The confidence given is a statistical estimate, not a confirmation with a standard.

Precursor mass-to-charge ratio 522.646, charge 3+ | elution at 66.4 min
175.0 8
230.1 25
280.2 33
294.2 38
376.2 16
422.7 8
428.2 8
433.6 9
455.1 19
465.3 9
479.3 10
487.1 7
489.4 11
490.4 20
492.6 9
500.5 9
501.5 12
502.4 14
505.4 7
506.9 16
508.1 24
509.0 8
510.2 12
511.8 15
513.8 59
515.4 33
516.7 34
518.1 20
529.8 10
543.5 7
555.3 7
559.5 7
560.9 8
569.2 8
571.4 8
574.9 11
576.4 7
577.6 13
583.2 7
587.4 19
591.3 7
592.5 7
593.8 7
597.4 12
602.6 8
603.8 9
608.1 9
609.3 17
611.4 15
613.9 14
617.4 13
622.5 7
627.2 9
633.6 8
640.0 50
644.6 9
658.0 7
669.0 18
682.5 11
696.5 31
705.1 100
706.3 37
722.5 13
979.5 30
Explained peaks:
- y1, 175.0
- b1^2, 294.2
- b3^2, 422.7
- b4^2, 479.3
- y8^2, 490.4
- prec-18^3, 516.7
- b5^2, 529.8
- a1, 559.5
- b1, 587.4
- y5-18, 591.3
- b6-18^2, 602.6
- y5, 609.3
- b6^2, 611.4
- b7^2, 640.0
- b8^2, 696.5
- y6, 722.5
- y8, 979.5
Matches:
1) (+229.16)-K(+229.16)PC(+57.02)ITYGLR (99%)
Molecular formula: C65[13C]8H122N16[15N]2O17S
Share of listed intensity explained: 31%
Source protein: Cytosolic non-specific dipeptidase (CNDP2, Q96KP4)
Observed mass: 1564.916 Da
Stretches of unproven order: P2-C3

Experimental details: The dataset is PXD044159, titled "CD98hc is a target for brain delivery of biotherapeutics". The sample is from Homo sapiens. Enzyme: trypsin. Precursors were fragmented using CID; instrument: Orbitrap Fusion. Low-resolution MS/MS; allow 0.5 m/z on fragment masses.